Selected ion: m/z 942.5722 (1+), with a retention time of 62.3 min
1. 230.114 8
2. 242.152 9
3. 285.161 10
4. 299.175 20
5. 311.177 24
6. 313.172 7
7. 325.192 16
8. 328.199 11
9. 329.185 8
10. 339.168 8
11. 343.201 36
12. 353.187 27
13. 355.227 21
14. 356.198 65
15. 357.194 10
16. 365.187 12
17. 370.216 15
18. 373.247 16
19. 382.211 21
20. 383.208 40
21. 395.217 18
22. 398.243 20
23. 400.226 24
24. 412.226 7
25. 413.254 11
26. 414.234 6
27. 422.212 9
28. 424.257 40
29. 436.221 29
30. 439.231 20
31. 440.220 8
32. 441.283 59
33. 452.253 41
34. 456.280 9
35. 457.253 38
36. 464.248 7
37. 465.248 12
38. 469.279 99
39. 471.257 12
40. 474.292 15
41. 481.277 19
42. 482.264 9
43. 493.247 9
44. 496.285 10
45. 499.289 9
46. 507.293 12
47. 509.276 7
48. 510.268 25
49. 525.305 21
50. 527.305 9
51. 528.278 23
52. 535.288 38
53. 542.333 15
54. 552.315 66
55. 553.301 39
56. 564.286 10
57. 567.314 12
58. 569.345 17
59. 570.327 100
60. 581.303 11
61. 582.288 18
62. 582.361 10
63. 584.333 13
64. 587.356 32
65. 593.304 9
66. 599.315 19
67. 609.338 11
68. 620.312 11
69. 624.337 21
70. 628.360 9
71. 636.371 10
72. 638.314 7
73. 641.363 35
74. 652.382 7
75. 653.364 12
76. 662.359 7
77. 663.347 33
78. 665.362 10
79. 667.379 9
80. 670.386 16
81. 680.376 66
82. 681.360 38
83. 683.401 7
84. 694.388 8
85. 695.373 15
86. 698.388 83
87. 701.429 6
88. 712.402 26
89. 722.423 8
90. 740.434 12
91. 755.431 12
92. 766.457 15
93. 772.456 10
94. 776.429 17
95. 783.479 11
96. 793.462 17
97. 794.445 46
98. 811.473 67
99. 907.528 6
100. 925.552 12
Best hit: AVANLTQLI 0.99
Modifications: none | Calculated monoisotopic mass: 941.5546 Da | Error: +11.0 ppm | Explained intensity: 52% | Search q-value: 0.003 | Protein match: AP-1 complex subunit gamma-like 2 (AP1G2, O75843) | Location: 438-446 | Species: Homo sapiens | Observed mass: 941.565 Da | Residues whose order the peaks leave open: A1-V2
Peak annotations:
| m/z | ion |
|---|---|
| 373.247 | y3 |
| 474.292 | y4 |
| 701.429 | y6 |
| 772.456 | y7 |
| 242.152 | b3 |
| 356.198 | b4 |
| 469.279 | b5 |
| 570.327 | b6 |
| 698.388 | b7 |
| 811.473 | b8 |
| 456.280 | y4-H2O |
| 755.431 | y7-NH3 |
| 339.168 | b4-NH3 |
| 452.253 | b5-NH3 |
| 552.315 | b6-H2O |
| 553.301 | b6-NH3 |
| 680.376 | b7-H2O |
| 681.360 | b7-NH3 |
| 793.462 | b8-H2O |
| 794.445 | b8-NH3 |
| 328.199 | a4 |
| 441.283 | a5 |
| 542.333 | a6 |
| 670.386 | a7 |
| 783.479 | a8 |
| 925.552 | p-NH3 |
| 230.114 | TQ internal |
| 285.161 | VAN internal |
| 299.175 | ANL internal |
| 311.177 | NLT-H2O internal |
| 325.192 | LTQ-H2O internal |
| 329.185 | NLT internal |
| 343.201 | LTQ internal |
| 398.243 | VANL internal |
| 400.226 | ANLT internal |

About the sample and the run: The sample analysed here came from Homo sapiens. Experimental condition: material: pancreatic islets; clinical group: non-diabetic donor; treatment: none (untreated); extract: HLA class I-bound peptides (W6/32 immunoprecipitation). Digestion protocol: none (no protease). The experiment used timsTOF SCP as its mass spectrometer.